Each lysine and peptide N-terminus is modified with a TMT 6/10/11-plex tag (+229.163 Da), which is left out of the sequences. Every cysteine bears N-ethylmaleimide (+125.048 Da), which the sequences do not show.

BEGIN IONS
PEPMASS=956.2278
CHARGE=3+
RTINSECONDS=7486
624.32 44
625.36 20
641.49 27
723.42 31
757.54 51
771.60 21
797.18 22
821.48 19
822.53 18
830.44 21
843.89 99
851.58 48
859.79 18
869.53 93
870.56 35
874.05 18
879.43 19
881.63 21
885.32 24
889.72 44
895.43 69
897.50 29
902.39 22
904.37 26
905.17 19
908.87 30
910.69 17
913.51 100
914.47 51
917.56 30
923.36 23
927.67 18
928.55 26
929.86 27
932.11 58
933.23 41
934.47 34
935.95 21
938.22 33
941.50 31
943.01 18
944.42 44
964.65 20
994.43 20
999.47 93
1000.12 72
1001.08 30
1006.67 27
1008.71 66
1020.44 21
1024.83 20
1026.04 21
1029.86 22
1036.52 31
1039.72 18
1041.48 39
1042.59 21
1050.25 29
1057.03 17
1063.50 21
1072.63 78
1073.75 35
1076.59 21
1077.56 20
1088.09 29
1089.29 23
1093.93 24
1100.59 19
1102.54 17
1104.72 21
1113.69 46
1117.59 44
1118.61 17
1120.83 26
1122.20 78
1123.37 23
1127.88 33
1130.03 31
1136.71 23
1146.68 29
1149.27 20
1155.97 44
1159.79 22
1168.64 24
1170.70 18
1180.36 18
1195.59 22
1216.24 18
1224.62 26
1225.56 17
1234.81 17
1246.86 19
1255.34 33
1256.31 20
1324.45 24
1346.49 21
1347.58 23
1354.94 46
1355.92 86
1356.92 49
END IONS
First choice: QGILLDGDKDEFLLQVFTK (high, 99%)
Chemical formula: C124[13C]12H219N26[15N]3O37 | Monoisotopic mass: 2865.6460 Da | Residues the ladder does not order: G2-L4, G7-D8, K9-D10, T18-K19
Peak assignments: 624.32 -> y3, 625.36 -> y3+i, 641.49 -> b4, 723.42 -> y4, 757.54 -> b10^2, 851.58 -> y5, 869.53 -> b6, 870.56 -> b6+i, 895.43 -> b12^2, 913.51 -> y11^2, 964.65 -> y6, 999.47 -> y13^2, 1008.71 -> b14^2, 1041.48 -> b8, 1042.59 -> b8+i, 1057.03 -> y14^2, 1072.63 -> b15^2, 1113.69 -> y15^2, 1122.20 -> b16^2, 1195.59 -> b17^2, 1224.62 -> y8, 1225.56 -> y8+i, 1255.34 -> y18^2

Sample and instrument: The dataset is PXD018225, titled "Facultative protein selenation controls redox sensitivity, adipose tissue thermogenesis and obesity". The sample material stems from Mus musculus. The proteins had been digested by trypsin. The mass spectrometer used was LTQ Orbitrap Velos, with CID as the fragmentation method. Fragments were measured at unit resolution, so match them within 0.5 m/z.